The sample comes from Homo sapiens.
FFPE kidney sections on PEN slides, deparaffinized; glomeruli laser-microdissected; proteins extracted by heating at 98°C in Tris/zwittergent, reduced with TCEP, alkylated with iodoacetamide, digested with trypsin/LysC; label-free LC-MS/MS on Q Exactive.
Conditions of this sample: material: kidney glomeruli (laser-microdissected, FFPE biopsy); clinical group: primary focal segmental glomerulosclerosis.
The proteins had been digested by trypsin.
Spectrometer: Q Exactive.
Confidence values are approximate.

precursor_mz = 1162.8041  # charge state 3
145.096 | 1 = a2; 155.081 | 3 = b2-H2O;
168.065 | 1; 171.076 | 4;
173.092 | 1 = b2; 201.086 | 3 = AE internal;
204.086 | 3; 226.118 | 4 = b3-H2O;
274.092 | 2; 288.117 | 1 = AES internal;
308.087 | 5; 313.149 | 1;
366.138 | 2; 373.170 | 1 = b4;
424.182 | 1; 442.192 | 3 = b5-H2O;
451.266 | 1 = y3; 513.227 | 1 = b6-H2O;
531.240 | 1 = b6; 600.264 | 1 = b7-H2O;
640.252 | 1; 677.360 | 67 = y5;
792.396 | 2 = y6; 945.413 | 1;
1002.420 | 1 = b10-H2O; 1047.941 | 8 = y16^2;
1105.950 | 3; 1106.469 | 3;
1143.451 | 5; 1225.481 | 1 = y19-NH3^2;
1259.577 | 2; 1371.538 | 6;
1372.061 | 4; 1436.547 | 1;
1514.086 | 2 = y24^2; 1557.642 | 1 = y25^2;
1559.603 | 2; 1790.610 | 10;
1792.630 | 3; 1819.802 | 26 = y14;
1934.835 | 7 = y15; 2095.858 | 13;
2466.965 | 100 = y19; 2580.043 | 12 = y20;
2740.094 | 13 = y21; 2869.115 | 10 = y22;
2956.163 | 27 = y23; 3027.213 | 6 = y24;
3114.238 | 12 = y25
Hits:
1. ATAESASEC[Carbamidomethyl]LPC[Carbamidomethyl]DC[Carbamidomethyl]N[Deamidated]GRSQEC[Carbamidomethyl]YFDPELYR | 95%
Mods: carbamidomethylation on C9, carbamidomethylation on C12, carbamidomethylation on C14, deamidation on N15 and carbamidomethylation on C21 | Molecular formula: C142H212N40O55S4 | Precursor error: +0.0 ppm | Species: Homo sapiens | Neutral mass: 3485.390 Da